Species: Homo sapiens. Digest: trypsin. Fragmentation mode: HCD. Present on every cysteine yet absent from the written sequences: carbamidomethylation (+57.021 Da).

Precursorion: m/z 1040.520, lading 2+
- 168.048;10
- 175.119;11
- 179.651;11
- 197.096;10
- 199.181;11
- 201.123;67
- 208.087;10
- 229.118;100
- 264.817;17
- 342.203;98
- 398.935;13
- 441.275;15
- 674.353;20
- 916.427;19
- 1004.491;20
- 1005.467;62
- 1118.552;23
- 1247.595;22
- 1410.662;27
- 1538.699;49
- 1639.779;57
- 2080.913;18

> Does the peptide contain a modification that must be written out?
Yes, this peptide carries deamidation on Q13.

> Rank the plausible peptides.
DLLVTGAYEISDQ[Deamidated]SGGAGGLR
Estimated confidence: 90%
Alternatives: none

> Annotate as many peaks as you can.
175.119 = y1+ | 201.123 = a2+ | 229.118 = b2+ | 342.203 = b3+ | 441.275 = b4+ | 674.353 = y8+ | 1005.467 = y11+ | 1118.552 = y12+ | 1247.595 = y13+ | 1410.662 = y14+ | 1538.699 = y16+ | 1639.779 = y17+

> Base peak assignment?
Ion: b2+. m/z: 229.118. Corresponds to the first 2 residues (DL), charge 1+.

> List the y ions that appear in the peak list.
y1, y8, y11, y12, y13, y14, y16 and y17.

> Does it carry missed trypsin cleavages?
Missed cleavages: none.